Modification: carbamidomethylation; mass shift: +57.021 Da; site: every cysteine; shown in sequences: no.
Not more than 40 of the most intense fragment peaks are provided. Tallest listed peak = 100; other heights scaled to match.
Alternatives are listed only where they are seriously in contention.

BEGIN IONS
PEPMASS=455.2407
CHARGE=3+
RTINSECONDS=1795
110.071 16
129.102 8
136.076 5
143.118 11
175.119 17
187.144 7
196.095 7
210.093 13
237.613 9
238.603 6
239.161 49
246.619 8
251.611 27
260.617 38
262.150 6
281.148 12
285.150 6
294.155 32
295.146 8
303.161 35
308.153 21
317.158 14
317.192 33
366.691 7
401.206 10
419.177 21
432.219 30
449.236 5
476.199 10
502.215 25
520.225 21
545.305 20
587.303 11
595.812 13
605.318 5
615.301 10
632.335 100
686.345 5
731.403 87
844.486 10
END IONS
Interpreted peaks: 632.34 is y6+, 731.40 is y7+, 260.62 is b5++, 317.19 is y3+, 432.22 is y4+, 251.61 is b5-H2O++, 502.22 is b5-H2O+, 520.23 is b5+, 308.15 is b6-H2O++, 419.18 is b4+, 545.31 is y5+, 175.12 is y1+, 110.07 is immonium H, 317.16 is b6++, 210.09 is b4++, 615.30 is b6-H2O+, 844.49 is y8+, 401.21 is b8-H2O++, 366.69 is b7++, 449.24 is precursor-H2O+++, 605.32 is y12-NH3++
Top hit: HSGHTIVSLDAAR
Confidence: 0.99
Molecular formula: C57H94N20O19 | Calculated mass: 1362.7004 Da | Backbone bonds with an ion: 8 of 12 | Source protein: Tripartite motif-containing protein 16 (TRIM16, O95361) | Location: 157-169

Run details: This one is from Homo sapiens. Peptides were fragmented with HCD.